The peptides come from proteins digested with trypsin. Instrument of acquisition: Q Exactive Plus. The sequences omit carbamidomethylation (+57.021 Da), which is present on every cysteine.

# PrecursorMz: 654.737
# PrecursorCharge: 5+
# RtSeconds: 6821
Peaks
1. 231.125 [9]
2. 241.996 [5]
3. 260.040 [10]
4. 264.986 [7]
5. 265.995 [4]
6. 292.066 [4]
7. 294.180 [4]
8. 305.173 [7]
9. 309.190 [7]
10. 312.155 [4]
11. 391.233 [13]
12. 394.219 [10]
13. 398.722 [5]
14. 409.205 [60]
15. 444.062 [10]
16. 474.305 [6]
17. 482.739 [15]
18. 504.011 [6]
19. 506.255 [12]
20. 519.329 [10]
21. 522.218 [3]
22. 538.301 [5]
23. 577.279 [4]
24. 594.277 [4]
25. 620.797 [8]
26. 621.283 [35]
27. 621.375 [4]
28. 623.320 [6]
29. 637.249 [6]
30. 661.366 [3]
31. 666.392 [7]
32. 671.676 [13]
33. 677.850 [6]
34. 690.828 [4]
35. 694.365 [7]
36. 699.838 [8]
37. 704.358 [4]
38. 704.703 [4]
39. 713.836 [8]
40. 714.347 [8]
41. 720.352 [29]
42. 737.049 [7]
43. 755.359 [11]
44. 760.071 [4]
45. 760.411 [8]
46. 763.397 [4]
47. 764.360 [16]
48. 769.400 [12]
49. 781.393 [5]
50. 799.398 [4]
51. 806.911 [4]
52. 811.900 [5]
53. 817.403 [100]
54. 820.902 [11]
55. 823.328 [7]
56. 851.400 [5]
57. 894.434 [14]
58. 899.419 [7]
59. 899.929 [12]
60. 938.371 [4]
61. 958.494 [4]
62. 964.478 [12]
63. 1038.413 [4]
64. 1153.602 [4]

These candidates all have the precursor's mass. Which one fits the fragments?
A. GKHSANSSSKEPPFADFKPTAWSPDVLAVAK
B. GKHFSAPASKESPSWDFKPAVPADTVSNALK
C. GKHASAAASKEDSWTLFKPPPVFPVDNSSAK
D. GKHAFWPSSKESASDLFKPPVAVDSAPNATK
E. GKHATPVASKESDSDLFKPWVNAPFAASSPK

Option: C; peptide: GKHASAAASKEDSWTLFKPPPVFPVDNSSAK.

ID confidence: 0.99
Peak labels: 294.180 int(PPV); 305.173 b3-H2O; 312.155 int(PVD); 391.233 int(PPPV); 394.219 b4; 409.205 y8^2; 482.739 y9^2; 506.255 y5; 538.301 int(PPPVF); 577.279 b12^2; 620.797 b13^2; 621.283 y6; 623.320 b7; 671.676 b19^3; 677.850 y13^2; 694.365 b8; 713.836 b14^2; 720.352 y7; 755.359 b15-H2O^2; 764.360 b15^2; 769.400 b22^3; 781.393 b9; 799.398 y8-H2O; 806.911 y15-NH3^2; 811.900 b16-H2O^2; 817.403 y8; 820.902 b16^2; 894.434 b17^2; 958.494 b18^2; 964.478 y9; 1153.602 b22^2